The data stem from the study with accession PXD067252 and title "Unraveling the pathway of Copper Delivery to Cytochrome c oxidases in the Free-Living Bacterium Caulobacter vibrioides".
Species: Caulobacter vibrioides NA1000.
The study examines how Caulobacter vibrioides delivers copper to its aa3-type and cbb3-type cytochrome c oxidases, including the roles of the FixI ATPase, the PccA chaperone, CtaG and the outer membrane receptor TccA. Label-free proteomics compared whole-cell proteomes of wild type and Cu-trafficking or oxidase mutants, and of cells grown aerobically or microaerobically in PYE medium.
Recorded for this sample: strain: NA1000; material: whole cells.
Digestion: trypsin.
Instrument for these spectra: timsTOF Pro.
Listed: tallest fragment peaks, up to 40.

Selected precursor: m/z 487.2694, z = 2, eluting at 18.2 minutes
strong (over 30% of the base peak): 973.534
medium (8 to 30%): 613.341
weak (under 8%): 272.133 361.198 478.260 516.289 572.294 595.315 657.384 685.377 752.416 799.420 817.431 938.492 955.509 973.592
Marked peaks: 272.13 [y2-NH3]; 361.20 [b3]; 478.26 [precursor-H2O^2+]; 516.29 [y5]; 572.29 [b6]; 613.34 [y6]; 657.38 [a7]; 685.38 [b7]; 752.42 [y7-NH3]; 799.42 [b8]; 973.53 [precursor]
Best match: GFRPGGINR, probability 99%
Calculated mass: 972.5253 Da
Precursor error: -1.1 ppm
Share of listed intensity explained: 92%
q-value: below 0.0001
From protein: TonB-dependent receptor (CCNA_03227, A0A0H3CB54)
Species: Caulobacter vibrioides
Precursor neutral mass: 972.524 Da